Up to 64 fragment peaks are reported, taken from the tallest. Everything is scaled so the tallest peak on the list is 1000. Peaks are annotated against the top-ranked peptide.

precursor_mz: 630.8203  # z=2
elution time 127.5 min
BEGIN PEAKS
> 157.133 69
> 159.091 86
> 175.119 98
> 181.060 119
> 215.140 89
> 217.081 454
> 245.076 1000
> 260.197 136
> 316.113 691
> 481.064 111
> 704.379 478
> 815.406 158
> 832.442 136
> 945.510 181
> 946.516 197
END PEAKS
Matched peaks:
y2 +LK 260.197
y6 704.379
y7 +Q 832.442
y8 +L 945.510
b2 +DE 245.076
b3 +A 316.113
y7-NH3 815.406
a2 217.081
y8 isotope 946.516
What it could be: {"DEALQSLEDLK": "high"}
Modifications: none | Calculated monoisotopic mass: 1259.6245 Da | Error: +1.2 ppm | Share of listed intensity explained: 86% | Bonds covered: 5 of 10 | Protein match: Mechanosensitive channel MscK (PA5022, Q9HUE7) | Residues the ladder does not order: D1-E2, S6-D9, L10-K11

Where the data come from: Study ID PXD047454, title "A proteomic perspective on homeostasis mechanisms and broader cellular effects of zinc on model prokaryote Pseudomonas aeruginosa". The specimen is from Pseudomonas aeruginosa PAO1. Recorded for this sample: material: cells; medium: M9 minimal medium; time: 16 h (mid-log phase). Digest: trypsin. MS used: Q Exactive.